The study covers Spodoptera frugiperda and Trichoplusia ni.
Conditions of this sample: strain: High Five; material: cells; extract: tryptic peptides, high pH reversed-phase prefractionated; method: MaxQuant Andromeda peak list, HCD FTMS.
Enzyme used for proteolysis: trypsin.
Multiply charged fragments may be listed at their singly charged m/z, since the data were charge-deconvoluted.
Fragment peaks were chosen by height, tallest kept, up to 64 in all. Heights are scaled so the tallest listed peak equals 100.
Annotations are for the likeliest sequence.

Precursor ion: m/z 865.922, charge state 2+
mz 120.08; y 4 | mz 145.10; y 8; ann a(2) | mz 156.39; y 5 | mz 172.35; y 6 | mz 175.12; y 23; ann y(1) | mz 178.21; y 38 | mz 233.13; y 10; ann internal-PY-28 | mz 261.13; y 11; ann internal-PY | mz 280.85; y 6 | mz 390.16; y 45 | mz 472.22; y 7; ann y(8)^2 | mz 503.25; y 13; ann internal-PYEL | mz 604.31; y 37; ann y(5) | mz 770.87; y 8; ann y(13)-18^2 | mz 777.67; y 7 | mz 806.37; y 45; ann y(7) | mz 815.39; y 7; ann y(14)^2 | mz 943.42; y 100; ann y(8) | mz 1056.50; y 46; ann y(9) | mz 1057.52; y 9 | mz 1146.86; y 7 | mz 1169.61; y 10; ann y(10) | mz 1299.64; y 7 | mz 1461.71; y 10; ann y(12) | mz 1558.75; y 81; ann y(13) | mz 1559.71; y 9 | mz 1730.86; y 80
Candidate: TAPYELLHSDSLNDR (99%)
PTMs: none
Matched intensity: 65%
Bonds covered: 9 of 14
Organism: Trichoplusia ni
Observed mass: 1729.829 Da
Stretches of unproven order: Y4-E5, S9-D10, S11-D14